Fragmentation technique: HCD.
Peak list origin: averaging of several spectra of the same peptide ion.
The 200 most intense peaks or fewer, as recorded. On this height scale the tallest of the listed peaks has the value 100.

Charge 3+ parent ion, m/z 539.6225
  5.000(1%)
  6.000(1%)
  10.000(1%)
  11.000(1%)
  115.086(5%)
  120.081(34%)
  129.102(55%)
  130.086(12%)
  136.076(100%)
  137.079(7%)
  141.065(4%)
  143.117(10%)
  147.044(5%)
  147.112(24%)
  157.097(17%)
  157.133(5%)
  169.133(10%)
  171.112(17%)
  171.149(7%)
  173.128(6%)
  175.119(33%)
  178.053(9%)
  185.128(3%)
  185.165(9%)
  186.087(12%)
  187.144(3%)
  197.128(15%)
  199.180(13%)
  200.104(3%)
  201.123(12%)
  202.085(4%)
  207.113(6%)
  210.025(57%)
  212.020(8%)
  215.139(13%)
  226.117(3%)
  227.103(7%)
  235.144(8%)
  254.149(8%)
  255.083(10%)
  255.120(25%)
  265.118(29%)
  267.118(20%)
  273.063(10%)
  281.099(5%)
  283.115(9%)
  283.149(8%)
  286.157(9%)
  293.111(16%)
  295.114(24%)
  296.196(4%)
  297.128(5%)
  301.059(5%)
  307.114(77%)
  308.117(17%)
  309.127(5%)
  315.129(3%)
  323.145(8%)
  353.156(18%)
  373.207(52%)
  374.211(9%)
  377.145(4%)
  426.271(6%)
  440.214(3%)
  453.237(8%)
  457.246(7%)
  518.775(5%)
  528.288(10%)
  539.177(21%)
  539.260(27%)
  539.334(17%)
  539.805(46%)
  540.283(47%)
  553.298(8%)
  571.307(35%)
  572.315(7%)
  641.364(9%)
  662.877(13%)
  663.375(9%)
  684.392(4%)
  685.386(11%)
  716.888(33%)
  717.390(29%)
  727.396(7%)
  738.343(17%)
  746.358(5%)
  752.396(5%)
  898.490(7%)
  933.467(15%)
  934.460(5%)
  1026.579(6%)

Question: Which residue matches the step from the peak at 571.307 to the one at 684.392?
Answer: Here the gap is 113.085, a match for leucine or isoleucine (L/I) with its residue mass of 113.084.

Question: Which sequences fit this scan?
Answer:
- YEGQIKDVLPTPEK (prob. 0.99)

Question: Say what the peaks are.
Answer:
129.102  y1-H2O
130.086  y1-NH3
136.076  Y immonium
137.079  Y immonium iso1
147.112  y1
265.118  a2
286.157  y5++
293.111  b2
315.129  int EGQ
373.207  y3
374.211  y3 iso1
553.298  y5-H2O
571.307  y5
572.315  y5 iso1
662.877  y12++
663.375  y12++ iso1
684.392  y6
727.396  y13++
898.490  y8
933.467  b8
934.460  b8 iso1
1026.579  y9